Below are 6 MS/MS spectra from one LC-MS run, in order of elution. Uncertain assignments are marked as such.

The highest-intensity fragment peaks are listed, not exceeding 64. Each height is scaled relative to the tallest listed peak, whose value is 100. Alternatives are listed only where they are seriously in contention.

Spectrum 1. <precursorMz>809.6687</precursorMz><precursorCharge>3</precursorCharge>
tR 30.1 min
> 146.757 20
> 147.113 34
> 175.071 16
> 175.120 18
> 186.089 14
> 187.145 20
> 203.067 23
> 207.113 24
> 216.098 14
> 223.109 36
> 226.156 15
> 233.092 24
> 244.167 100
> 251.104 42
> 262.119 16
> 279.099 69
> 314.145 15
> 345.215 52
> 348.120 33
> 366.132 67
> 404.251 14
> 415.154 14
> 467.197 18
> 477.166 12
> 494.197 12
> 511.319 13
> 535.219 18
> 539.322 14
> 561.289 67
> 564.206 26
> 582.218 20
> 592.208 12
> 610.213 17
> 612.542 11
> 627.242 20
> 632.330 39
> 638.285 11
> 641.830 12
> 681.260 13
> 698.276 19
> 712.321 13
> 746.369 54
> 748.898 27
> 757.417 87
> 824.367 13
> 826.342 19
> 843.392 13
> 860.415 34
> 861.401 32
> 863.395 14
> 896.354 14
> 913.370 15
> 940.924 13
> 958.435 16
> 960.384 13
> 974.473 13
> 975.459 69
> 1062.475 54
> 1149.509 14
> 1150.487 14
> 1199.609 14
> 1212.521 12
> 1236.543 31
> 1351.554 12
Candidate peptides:
  YDSFNAQSYDSSSN(deam)NNASETPK | moderate
  YDSFNAQSYDSSSNN(deam)NASETPK | very low
The doubt is over which residue is modified.
Labelled peaks (top candidate):
> 146.757 20 (?)
> 147.113 34 (y1)
> 175.071 16 (SS internal)
> 175.120 18 (?)
> 186.089 14 (NA internal)
> 187.145 20 (?)
> 203.067 23 (DS internal)
> 207.113 24 (?)
> 216.098 14 (QS internal)
> 223.109 36 (?)
> 226.156 15 (y2-H2O)
> 233.092 24 (?)
> 244.167 100 (y2)
> 251.104 42 (a2)
> 262.119 16 (FN internal)
> 279.099 69 (b2)
> 314.145 15 (NAQ internal)
> 345.215 52 (y3)
> 348.120 33 (b3-H2O)
> 366.132 67 (b3)
> 404.251 14 (?)
> 415.154 14 (?)
> 467.197 18 (?)
> 477.166 12 (?)
> 494.197 12 (?)
> 511.319 13 (?)
> 535.219 18 (?)
> 539.322 14 (?)
> 561.289 67 (y5)
> 564.206 26 (?)
> 582.218 20 (?)
> 592.208 12 (?)
> 610.213 17 (b5-NH3)
> 612.542 11 (?)
> 627.242 20 (b5)
> 632.330 39 (y6)
> 638.285 11 (?)
> 641.830 12 (?)
> 681.260 13 (b6-NH3)
> 698.276 19 (b6)
> 712.321 13 (?)
> 746.369 54 (y7)
> 748.898 27 (?)
> 757.417 87 (?)
> 824.367 13 (?)
> 826.342 19 (b7)
> 843.392 13 (y8-NH3)
> 860.415 34 (y8)
> 861.401 32 (?)
> 863.395 14 (?)
> 896.354 14 (b8-NH3)
> 913.370 15 (b8)
> 940.924 13 (?)
> 958.435 16 (?)
> 960.384 13 (?)
> 974.473 13 (?)
> 975.459 69 (?)
> 1062.475 54 (y10)
> 1149.509 14 (y11)
> 1150.487 14 (?)
> 1199.609 14 (?)
> 1212.521 12 (?)
> 1236.543 31 (y12)
> 1351.554 12 (y13)

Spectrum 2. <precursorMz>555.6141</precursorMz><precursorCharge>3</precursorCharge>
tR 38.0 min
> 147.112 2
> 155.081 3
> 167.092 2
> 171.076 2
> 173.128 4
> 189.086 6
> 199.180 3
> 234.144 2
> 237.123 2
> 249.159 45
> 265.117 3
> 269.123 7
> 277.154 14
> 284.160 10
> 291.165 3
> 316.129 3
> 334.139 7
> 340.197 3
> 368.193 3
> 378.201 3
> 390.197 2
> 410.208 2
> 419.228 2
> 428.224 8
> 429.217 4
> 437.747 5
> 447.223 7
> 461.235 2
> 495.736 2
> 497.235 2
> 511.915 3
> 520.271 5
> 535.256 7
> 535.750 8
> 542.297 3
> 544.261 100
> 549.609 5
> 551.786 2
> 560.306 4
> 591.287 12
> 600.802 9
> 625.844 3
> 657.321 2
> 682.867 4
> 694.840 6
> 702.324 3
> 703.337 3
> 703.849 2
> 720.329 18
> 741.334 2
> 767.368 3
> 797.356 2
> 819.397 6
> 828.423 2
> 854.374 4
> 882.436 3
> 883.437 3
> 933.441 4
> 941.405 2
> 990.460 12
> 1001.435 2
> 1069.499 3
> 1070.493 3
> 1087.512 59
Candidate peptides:
  LYTSIPGNVEYH(cam)SK | moderate
Labelled peaks:
> 147.112 2 (y1)
> 155.081 3 (PG internal)
> 167.092 2 (?)
> 171.076 2 (TS-H2O internal)
> 173.128 4 (?)
> 189.086 6 (TS internal)
> 199.180 3 (?)
> 234.144 2 (y2)
> 237.123 2 (YT-CO internal)
> 249.159 45 (a2)
> 265.117 3 (YT internal)
> 269.123 7 (PGN internal)
> 277.154 14 (b2)
> 284.160 10 (?)
> 291.165 3 (?)
> 316.129 3 (?)
> 334.139 7 (?)
> 340.197 3 (?)
> 368.193 3 (PGNV internal)
> 378.201 3 (b3)
> 390.197 2 (?)
> 410.208 2 (?)
> 419.228 2 (?)
> 428.224 8 (y3)
> 429.217 4 (?)
> 437.747 5 (?)
> 447.223 7 (b4-H2O)
> 461.235 2 (?)
> 495.736 2 (y8²⁺)
> 497.235 2 (PGNVE internal)
> 511.915 3 (?)
> 520.271 5 (?)
> 535.256 7 (y9-H2O²⁺)
> 535.750 8 (y9-NH3²⁺)
> 542.297 3 (?)
> 544.261 100 (y9²⁺)
> 549.609 5 (p-H2O³⁺)
> 551.786 2 (?)
> 560.306 4 (b5-H2O)
> 591.287 12 (y4)
> 600.802 9 (y10²⁺)
> 625.844 3 (?)
> 657.321 2 (?)
> 682.867 4 (?)
> 694.840 6 (y12²⁺)
> 702.324 3 (y5-H2O)
> 703.337 3 (?)
> 703.849 2 (?)
> 720.329 18 (y5)
> 741.334 2 (?)
> 767.368 3 (y13-H2O²⁺)
> 797.356 2 (?)
> 819.397 6 (y6)
> 828.423 2 (b8-H2O)
> 854.374 4 (?)
> 882.436 3 (?)
> 883.437 3 (?)
> 933.441 4 (y7)
> 941.405 2 (?)
> 990.460 12 (y8)
> 1001.435 2 (?)
> 1069.499 3 (y9-H2O)
> 1070.493 3 (y9-NH3)
> 1087.512 59 (y9)

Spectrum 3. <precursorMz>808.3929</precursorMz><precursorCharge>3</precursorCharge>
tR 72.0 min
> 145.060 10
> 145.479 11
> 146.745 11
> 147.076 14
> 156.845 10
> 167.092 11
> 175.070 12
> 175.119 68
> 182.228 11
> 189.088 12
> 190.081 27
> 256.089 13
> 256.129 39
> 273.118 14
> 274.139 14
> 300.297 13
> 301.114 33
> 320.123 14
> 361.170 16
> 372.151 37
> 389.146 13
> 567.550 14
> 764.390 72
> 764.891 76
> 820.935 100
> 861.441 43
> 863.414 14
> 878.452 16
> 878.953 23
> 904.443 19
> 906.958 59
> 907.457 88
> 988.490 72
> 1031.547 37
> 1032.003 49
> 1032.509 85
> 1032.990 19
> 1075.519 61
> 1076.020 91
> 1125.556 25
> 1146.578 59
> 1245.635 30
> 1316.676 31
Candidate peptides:
  SSVSSYGDLPELQRPETSSLDR | high
Precursor error: -1.8 ppm
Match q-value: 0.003
Termini: one end was not made by the enzyme
Labelled peaks:
> 145.060 10 (?)
> 145.479 11 (?)
> 146.745 11 (?)
> 147.076 14 (a2)
> 156.845 10 (?)
> 167.092 11 (?)
> 175.070 12 (b2)
> 175.119 68 (y1)
> 182.228 11 (?)
> 189.088 12 (TS internal)
> 190.081 27 (?)
> 256.089 13 (?)
> 256.129 39 (b3-H2O)
> 273.118 14 (y2-NH3)
> 274.139 14 (b3)
> 300.297 13 (?)
> 301.114 33 (?)
> 320.123 14 (?)
> 361.170 16 (b4)
> 372.151 37 (?)
> 389.146 13 (?)
> 567.550 14 (?)
> 764.390 72 (y13²⁺)
> 764.891 76 (y13²⁺ M+1)
> 820.935 100 (y14²⁺)
> 861.441 43 (?)
> 863.414 14 (?)
> 878.452 16 (y15²⁺)
> 878.953 23 (y15²⁺ M+1)
> 904.443 19 (y8)
> 906.958 59 (y16²⁺)
> 907.457 88 (y16²⁺ M+1)
> 988.490 72 (y17²⁺)
> 1031.547 37 (?)
> 1032.003 49 (y18²⁺)
> 1032.509 85 (y18²⁺ M+1)
> 1032.990 19 (?)
> 1075.519 61 (y19²⁺)
> 1076.020 91 (y19²⁺ M+1)
> 1125.556 25 (?)
> 1146.578 59 (?)
> 1245.635 30 (?)
> 1316.676 31 (?)

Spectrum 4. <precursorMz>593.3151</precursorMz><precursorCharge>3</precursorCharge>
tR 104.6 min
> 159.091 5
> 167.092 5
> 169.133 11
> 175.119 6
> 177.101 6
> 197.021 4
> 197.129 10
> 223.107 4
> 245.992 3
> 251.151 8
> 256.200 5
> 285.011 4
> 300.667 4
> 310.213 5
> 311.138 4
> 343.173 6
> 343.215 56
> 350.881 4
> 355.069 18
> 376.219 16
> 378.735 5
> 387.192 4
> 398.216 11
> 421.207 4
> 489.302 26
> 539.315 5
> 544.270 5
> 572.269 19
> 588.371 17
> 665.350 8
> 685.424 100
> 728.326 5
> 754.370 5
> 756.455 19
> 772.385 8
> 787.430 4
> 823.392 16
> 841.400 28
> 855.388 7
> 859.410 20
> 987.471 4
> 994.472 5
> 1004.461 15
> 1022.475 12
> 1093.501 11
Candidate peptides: not identified

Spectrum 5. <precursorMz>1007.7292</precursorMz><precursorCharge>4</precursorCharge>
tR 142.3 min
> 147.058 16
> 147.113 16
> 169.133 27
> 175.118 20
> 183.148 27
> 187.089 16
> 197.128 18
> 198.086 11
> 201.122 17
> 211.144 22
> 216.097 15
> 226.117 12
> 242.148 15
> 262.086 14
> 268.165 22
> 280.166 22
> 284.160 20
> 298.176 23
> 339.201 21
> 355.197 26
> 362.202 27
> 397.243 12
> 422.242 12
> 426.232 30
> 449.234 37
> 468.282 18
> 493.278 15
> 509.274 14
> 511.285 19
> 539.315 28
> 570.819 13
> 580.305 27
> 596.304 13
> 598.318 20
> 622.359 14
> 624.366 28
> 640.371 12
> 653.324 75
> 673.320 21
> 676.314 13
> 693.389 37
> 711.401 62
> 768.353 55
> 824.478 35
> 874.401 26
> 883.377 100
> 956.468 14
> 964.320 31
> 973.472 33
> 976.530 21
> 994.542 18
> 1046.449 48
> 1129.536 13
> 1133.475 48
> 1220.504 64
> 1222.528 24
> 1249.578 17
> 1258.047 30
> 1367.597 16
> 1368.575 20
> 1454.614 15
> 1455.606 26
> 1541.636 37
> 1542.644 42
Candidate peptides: no confident match

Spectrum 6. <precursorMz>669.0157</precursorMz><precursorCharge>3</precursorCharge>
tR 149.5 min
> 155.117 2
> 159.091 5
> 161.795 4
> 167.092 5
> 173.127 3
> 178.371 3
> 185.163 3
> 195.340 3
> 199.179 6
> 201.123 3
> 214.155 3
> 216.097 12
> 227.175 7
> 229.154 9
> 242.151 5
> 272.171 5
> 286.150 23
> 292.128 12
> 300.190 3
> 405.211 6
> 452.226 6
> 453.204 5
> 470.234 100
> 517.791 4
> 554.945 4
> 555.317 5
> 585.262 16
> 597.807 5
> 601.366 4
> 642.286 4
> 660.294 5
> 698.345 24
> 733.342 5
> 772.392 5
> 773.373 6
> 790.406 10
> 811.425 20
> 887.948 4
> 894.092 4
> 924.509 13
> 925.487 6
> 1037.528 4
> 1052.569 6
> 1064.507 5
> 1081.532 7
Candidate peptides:
  SQFNSILYQLLLDPSE(-h2o)R | moderate
  SQFNSILYQLLLDPS(-h2o)ER | very low
The doubt is over which residue is modified.
Labelled peaks (top candidate):
> 155.117 2 (?)
> 159.091 5 (?)
> 161.795 4 (?)
> 167.092 5 (?)
> 173.127 3 (SI-CO internal)
> 178.371 3 (?)
> 185.163 3 (?)
> 195.340 3 (?)
> 199.179 6 (IL-CO internal)
> 201.123 3 (SI internal)
> 214.155 3 (QL-CO internal)
> 216.097 12 (b2)
> 227.175 7 (IL internal)
> 229.154 9 (?)
> 242.151 5 (QL internal)
> 272.171 5 (?)
> 286.150 23 (y2)
> 292.128 12 (YQ internal)
> 300.190 3 (?)
> 405.211 6 (LYQ internal)
> 452.226 6 (y4-H2O)
> 453.204 5 (y4-NH3)
> 470.234 100 (y4)
> 517.791 4 (?)
> 554.945 4 (?)
> 555.317 5 (?)
> 585.262 16 (y5)
> 597.807 5 (?)
> 601.366 4 (?)
> 642.286 4 (?)
> 660.294 5 (b6-NH3)
> 698.345 24 (y6)
> 733.342 5 (?)
> 772.392 5 (b7-H2O)
> 773.373 6 (b7-NH3)
> 790.406 10 (b7)
> 811.425 20 (y7)
> 887.948 4 (?)
> 894.092 4 (?)
> 924.509 13 (y8)
> 925.487 6 (?)
> 1037.528 4 (?)
> 1052.569 6 (y9)
> 1064.507 5 (b9-NH3)
> 1081.532 7 (b9)

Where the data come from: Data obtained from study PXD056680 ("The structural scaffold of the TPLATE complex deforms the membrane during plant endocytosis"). Derived from Arabidopsis thaliana. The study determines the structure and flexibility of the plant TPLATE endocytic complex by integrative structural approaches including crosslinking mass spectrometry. Digestion was done with trypsin.